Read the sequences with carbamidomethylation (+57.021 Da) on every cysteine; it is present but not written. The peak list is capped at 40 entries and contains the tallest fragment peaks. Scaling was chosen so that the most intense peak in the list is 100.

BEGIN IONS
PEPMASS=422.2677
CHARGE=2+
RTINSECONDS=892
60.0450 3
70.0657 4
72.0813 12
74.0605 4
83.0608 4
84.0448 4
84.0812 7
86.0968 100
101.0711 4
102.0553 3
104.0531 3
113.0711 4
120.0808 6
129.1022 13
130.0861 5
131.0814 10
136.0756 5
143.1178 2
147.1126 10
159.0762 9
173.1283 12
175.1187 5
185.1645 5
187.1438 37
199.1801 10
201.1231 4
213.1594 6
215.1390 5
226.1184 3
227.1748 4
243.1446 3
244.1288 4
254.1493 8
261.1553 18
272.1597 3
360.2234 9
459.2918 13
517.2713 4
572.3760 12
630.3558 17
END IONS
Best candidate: ASIIVVNK
Match confidence: 99%
PTMs: none | Elemental formula: C38H70N10O11 | Calculated mass: 842.5226 Da | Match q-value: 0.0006 | Source protein: GTPase Der (der, A3DE77) | Protein's organism: Acetivibrio thermocellus | Observed mass: 842.521 Da | Order taken from the database: A1-S2
Annotation:
86.10,immonium L/I
261.16,y2
459.29,y4
129.10,y1-H2O
572.38,y5
72.08,immonium V
173.13,SI-CO internal
131.08,a2
147.11,y1
199.18,II-CO internal
360.22,y3
159.08,b2
254.15,b3-H2O
84.08,immonium K-NH3
213.16,IV internal
130.09,y1-NH3
185.16,IV-CO internal
227.17,II internal
201.12,SI internal
244.13,y2-NH3
243.14,y2-H2O
60.05,immonium S
272.16,b3

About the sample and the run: Sample conditions: organism: SEM1b microbial consortium (Ruminiclostridium thermocellum, Coprothermobacter proteolyticus, Methanothermobacter thermautotrophicus and others); material: cells from culture; medium: spruce cellulose medium; time: 13 h. Digestion of the proteins employed trypsin. Acquired on Q Exactive with HCD.